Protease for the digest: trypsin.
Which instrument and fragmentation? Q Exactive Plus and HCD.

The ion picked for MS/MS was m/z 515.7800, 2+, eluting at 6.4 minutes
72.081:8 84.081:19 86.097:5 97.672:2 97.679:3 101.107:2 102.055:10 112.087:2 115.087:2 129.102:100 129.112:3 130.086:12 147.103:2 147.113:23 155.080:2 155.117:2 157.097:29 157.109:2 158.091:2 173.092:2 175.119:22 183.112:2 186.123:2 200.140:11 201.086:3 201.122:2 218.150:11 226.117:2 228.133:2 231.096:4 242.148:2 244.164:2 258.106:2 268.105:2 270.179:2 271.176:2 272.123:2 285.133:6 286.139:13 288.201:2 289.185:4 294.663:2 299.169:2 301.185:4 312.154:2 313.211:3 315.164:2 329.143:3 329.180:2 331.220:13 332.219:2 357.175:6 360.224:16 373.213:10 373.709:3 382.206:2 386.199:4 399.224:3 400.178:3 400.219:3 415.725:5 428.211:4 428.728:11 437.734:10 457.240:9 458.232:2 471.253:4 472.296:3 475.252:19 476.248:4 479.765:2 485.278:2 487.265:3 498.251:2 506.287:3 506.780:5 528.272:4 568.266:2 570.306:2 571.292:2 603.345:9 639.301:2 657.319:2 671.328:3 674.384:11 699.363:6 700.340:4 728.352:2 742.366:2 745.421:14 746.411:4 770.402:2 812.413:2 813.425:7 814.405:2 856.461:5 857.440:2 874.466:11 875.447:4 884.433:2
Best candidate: GVEAAKDAAAK, probability 99%
Matched intensity: 70%
Bonds covered: 10 of 10
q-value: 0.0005
Precursor neutral mass: 1029.545 Da
Identified fragments:
ion	m/z
imm V	72.081
imm K-NH3	84.081
imm K	101.107
imm E	102.055
a2	129.102
y1-NH3	130.086
y1	147.113
b2	157.097
internal-EA-CO	173.092
y2-H2O	200.140
internal-EA	201.086
y2-NH3	201.122
y2	218.150
internal-DAA	258.106
y3-H2O	271.176
internal-EAA	272.123
b3	286.139
y3	289.185
internal-AKD	315.164
internal-DAAA	329.143
y7-NH3++	329.180
b4	357.175
y4	360.224
y8++	373.213
a5	400.219
b5	428.211
y9-H2O++	428.728
y9++	437.734
y5-H2O	457.240
y5-NH3	458.232
y5	475.252
y10++	487.265
prec-H2O++	506.780
y6	603.345
b7	671.328
y7	674.384
b8	742.366
y8	745.421
b9	813.425
y9-H2O	856.461
y9-NH3	857.440
y9	874.466
b10	884.433